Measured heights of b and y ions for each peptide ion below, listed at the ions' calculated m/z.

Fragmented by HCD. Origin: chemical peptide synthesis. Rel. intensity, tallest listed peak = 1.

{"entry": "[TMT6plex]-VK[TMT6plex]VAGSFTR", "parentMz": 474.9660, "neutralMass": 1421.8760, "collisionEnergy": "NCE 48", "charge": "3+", "mz": [175.12,276.17,329.24,343.75,393.29,423.24,428.80,457.32,500.83,510.27,547.83,567.29,638.33,686.50,737.39,856.60,913.62], "intensity": [1.000,0.110,0.370,0.320,0.240,0.060,0.270,0.470,0.200,0.040,0.040,0.130,0.160,0.030,0.100,0.010,0.020], "assignment": ["y1","y2","b1","b2 2+","b3 2+","y3","b4 2+","b5 2+","b6 2+","y4","y8 2+","y5","y6","b2","y7","b4","b5"]}

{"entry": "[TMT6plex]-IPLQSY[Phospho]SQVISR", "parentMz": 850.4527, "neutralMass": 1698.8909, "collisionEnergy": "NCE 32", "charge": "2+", "mz": [175.12,262.15,343.25,375.24,440.31,474.30,553.39,574.26,602.36,679.33,681.45,689.39,768.48,932.42,1019.46,1226.60,1325.67,1357.65,1438.75,1525.79], "intensity": [0.070,0.080,1.000,0.060,0.010,0.020,0.060,0.010,0.010,0.150,0.050,0.020,0.010,0.010,0.060,0.020,0.020,0.590,0.020,0.010], "assignment": ["y1","y2","b1","y3","b2","y4","b3","y9 2+","y5","y11 2+","b4","y6","b5","y7","y8","b8","b9","y11","b10","b11"]}

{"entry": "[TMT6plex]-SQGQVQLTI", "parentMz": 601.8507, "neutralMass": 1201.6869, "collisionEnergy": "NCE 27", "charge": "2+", "mz": [132.10,233.15,346.23,445.26,474.29,502.28,630.34,701.42,729.41,857.47,970.55,1071.60], "intensity": [0.070,0.700,0.120,0.040,0.050,0.050,0.820,0.040,0.700,1.000,0.520,0.030], "assignment": ["y1","y2","y3","b2","y4","b3","b4","y6","b5","b6","b7","b8"]}

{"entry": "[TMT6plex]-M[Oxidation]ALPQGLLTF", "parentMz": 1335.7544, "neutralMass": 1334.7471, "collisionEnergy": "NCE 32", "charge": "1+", "mz": [267.13,377.21,448.24,561.33,658.38,678.38,775.43,786.44,843.46,888.52,956.54,1069.63,1170.68], "intensity": [0.020,0.160,0.460,1.000,0.020,0.010,0.600,0.120,0.120,0.060,0.180,0.130,0.060], "assignment": ["y2","b1","b2","b3","b4","y6","y7","b5","b6","y8","b7","b8","b9"]}

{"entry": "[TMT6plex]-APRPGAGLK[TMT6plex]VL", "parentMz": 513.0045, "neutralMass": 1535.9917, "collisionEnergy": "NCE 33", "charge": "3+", "mz": [132.10,231.17,277.68,301.21,354.72,379.77,390.24,415.29,418.75,492.33,554.36,588.43,618.90,653.92,701.51,758.53,829.57,886.59,983.65], "intensity": [0.040,0.200,1.000,0.510,0.060,0.020,0.090,0.060,0.070,0.340,0.090,0.360,0.460,0.050,0.080,0.220,0.070,0.040,0.230], "assignment": ["y1","y2","b3 2+","b1","b5 2+","y5 2+","b6 2+","y6 2+","b7 2+","y8 2+","b3","y3","y10 2+","b9 2+","y4","y5","y6","y7","y8"]}

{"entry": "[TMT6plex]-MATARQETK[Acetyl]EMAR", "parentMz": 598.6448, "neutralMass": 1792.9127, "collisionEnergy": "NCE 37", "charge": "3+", "mz": [175.12,246.16,361.21,377.20,380.72,432.25,506.24,509.27,533.30,559.79,604.33,644.85,676.34,681.84,709.37,717.36,774.89,777.39,810.41,906.43,1034.49], "intensity": [0.750,0.110,0.140,0.290,0.210,0.160,0.200,0.200,0.310,0.060,0.240,0.220,0.180,0.050,1.000,0.270,0.360,0.330,0.300,0.160,0.160], "assignment": ["y1","y2","b1","y3","b5 2+","b2","y4","b7 2+","b3","b8 2+","b4","b9 2+","y5","y11 2+","b10 2+","y12 2+","b11 2+","y6","b12 2+","y7","y8"]}

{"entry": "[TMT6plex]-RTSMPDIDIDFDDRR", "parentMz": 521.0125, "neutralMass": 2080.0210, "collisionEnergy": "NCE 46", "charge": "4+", "mz": [166.11,175.12,193.64,223.63,244.16,281.14,287.68,331.22,353.20,354.67,386.27,401.73,412.19,446.25,459.24,468.73,487.32,515.78,526.24,561.27,573.29,574.35,582.79,640.30,687.35,688.83,705.39,917.47,1145.58], "intensity": [0.430,0.530,0.050,0.580,0.030,0.050,0.090,0.120,0.080,0.350,0.030,0.060,0.050,0.030,1.000,0.120,0.010,0.040,0.040,0.010,0.370,0.020,0.040,0.020,0.030,0.020,0.040,0.080,0.030], "assignment": ["y2 2+","y1","b1 2+","y3 2+","b2 2+","y4 2+","b3 2+","y2","b4 2+","y5 2+","b1","b5 2+","y6 2+","y3","b6 2+","y7 2+","b2","b7 2+","y8 2+","y4","b8 2+","b3","y9 2+","y10 2+","b10 2+","y11 2+","b4","b6","b8"]}

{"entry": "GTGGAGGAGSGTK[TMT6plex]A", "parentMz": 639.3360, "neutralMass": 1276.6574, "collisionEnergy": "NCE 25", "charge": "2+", "mz": [273.12,344.16,401.18,447.31,458.20,467.76,503.28,529.24,531.79,548.36,560.30,594.81,605.38,610.83,673.29,692.41,749.44,820.47,877.49,934.52,1005.55,1119.60], "intensity": [0.050,0.210,0.090,0.140,0.090,0.130,0.130,0.180,0.160,0.120,0.360,0.330,0.540,0.060,0.110,0.330,1.000,0.350,0.420,0.560,0.060,0.040], "assignment": ["b4","b5","b6","y2","b7","y9 2+","y10 2+","b8","y11 2+","y3","y12 2+","b13 2+","y4","y13 2+","b10","y5","y6","y7","y8","y9","y10","y12"]}

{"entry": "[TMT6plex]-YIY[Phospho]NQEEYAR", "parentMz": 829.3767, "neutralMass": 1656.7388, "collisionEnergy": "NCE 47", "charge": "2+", "mz": [175.12,246.16,393.23,409.22,506.32,538.26,667.30,749.35,795.36,863.39,909.41,991.45], "intensity": [1.000,0.160,0.950,0.350,0.740,0.180,0.050,0.180,0.050,0.140,0.050,0.070], "assignment": ["y1","y2","b1","y3","b2","y4","y5","b3","y6","b4","y7","b5"]}

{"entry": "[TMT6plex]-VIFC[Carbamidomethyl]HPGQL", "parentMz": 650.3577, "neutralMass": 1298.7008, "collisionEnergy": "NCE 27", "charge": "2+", "mz": [260.16,317.18,329.24,414.23,442.32,443.74,492.27,520.78,551.29,584.81,589.39,711.32,749.42,886.48,971.48,1040.55], "intensity": [0.050,0.040,0.060,1.000,0.050,0.120,0.030,0.180,0.030,0.660,0.030,0.020,0.160,0.850,0.030,0.010], "assignment": ["y2","y3","b1","y4","b2","b5 2+","b6 2+","b7 2+","y5","b8 2+","b3","y6","b4","b5","y8","b7"]}

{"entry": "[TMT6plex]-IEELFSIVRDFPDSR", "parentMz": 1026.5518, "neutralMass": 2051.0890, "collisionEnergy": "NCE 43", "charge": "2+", "mz": [175.12,262.15,343.25,377.18,472.30,474.23,601.34,621.30,714.42,716.41,736.33,861.49,895.98,948.52,1061.61,1160.68,1431.80], "intensity": [0.180,1.000,0.170,0.020,0.150,0.040,0.240,0.220,0.150,0.040,0.030,0.080,0.020,0.110,0.020,0.020,0.020], "assignment": ["y1","y2","b1","y3","b2","y4","b3","y5","b4","b10 2+","y6","b5","b13 2+","b6","b7","b8","b10"]}

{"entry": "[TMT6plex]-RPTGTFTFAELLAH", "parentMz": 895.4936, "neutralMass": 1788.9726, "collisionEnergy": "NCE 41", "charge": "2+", "mz": [156.08,227.11,340.20,386.27,453.28,495.78,569.32,604.83,669.36,725.90,742.44,889.51,990.56,1137.63,1208.66,1337.71,1450.79,1563.87], "intensity": [1.000,0.290,0.040,0.140,0.010,0.200,0.280,0.330,0.380,0.030,0.010,0.020,0.050,0.030,0.040,0.170,0.020,0.020], "assignment": ["y1","y2","y3","b1","y4","b7 2+","b8 2+","b9 2+","b10 2+","b11 2+","b5","b6","b7","b8","b9","b10","b11","b12"]}

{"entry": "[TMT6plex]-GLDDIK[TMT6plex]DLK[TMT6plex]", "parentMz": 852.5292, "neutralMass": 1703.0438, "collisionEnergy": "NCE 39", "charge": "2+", "mz": [287.19,376.28,400.28,489.36,515.30,537.87,595.38,604.39,608.35,630.33,743.41,961.64,1074.73,1100.67,1189.76,1215.70,1328.78], "intensity": [0.300,0.410,0.150,0.660,0.440,0.120,0.060,0.170,0.150,1.000,0.100,0.120,0.120,0.070,0.070,0.300,0.030], "assignment": ["b1","y1","b2","y2","b3","y5 2+","y6 2+","y3","b7 2+","b4","b5","y4","y5","b6","y6","b7","b8"]}